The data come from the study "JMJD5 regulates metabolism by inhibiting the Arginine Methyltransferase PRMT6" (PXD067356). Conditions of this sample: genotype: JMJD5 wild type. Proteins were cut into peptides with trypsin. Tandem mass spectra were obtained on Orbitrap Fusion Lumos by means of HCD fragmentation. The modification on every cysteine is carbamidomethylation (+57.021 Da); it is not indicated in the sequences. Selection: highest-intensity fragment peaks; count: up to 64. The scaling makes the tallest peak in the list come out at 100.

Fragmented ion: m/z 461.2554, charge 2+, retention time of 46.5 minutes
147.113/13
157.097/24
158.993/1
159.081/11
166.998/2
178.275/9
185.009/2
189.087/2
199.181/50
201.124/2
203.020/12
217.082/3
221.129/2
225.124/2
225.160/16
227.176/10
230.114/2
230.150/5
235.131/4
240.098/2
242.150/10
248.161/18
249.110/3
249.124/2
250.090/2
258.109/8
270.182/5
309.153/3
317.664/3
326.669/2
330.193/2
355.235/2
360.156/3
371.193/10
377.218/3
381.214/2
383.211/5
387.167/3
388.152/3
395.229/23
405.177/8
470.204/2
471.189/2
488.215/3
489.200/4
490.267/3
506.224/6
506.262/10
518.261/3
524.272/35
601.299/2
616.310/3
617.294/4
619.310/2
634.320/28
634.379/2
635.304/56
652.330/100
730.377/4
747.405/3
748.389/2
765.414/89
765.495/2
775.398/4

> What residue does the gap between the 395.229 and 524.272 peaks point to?
A residue mass of 129.043, that of glutamate (E), matches the observed gap of 129.043.

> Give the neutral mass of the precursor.
The expression (m/z − 1.00728) × 2 evaluates to 920.496 Da.

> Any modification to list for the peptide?
Yes. Reportable: carbamylation on the N-terminus.

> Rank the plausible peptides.
[+43.0058]-LIQEFTK - 85%

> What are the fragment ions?
147.113 = y1; 157.097 = b1; 221.129 = int(FT-CO); 230.114 = int(QE-CO); 230.150 = y2-H2O; 240.098 = int(QE-H2O); 242.150 = int(IQ); 248.161 = y2; 249.124 = int(FT); 258.109 = int(QE); 270.182 = b2; 317.664 = y5-H2O^2; 326.669 = y5^2; 371.193 = int(IQE); 377.218 = y3-H2O; 381.214 = b3-NH3; 383.211 = y6^2; 387.167 = int(QEF-H2O); 395.229 = y3; 405.177 = int(QEF); 506.224 = int(QEFT); 506.262 = y4-H2O; 518.261 = int(IQEF); 524.272 = y4; 634.320 = y5-H2O; 635.304 = y5-NH3; 652.330 = y5; 747.405 = y6-H2O; 748.389 = y6-NH3; 765.414 = y6; 775.398 = b6